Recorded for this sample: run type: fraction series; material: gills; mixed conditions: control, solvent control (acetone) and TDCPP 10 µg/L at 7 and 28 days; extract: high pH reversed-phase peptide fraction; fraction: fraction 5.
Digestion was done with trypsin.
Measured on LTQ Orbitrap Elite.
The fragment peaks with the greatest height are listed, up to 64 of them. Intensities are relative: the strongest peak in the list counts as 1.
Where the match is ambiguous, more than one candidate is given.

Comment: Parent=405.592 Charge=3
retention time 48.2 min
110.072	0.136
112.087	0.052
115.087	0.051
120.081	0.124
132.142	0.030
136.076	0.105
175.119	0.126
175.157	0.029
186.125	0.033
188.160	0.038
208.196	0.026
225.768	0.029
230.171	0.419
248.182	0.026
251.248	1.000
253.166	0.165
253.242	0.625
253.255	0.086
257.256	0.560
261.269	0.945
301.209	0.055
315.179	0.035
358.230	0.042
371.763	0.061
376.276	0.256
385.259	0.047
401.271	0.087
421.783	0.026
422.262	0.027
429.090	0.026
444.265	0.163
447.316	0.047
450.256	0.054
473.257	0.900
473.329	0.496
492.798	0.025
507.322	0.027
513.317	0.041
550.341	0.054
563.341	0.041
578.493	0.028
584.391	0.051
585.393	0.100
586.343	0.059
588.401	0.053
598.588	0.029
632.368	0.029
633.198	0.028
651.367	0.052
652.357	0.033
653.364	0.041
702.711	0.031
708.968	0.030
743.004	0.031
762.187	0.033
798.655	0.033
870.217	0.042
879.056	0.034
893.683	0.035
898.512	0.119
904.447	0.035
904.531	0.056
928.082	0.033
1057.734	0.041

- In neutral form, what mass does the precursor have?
  1213.754 Da; that is (m/z − 1.00728) times 3.

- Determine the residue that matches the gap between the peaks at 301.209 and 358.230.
  Between the peaks lies a gap of 57.021, matching glycine (G), for which the residue mass is 57.021.

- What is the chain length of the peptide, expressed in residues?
  It contains 7 residues.

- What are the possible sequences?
  [+229.1629]-AGDIRPK[+229.1629] (confidence 99%)

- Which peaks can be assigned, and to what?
  112.087 imm. R-NH3 | 230.171 intact tag | 301.209 b1 | 358.230 b2 | 371.763 y4++ | 376.276 y1 | 473.257 b3 | 473.329 y2 | 586.343 b4

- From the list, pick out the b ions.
  b1, b2, b3 and b4.

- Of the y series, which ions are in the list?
  y1, y2 and y4.

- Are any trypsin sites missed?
  Zero.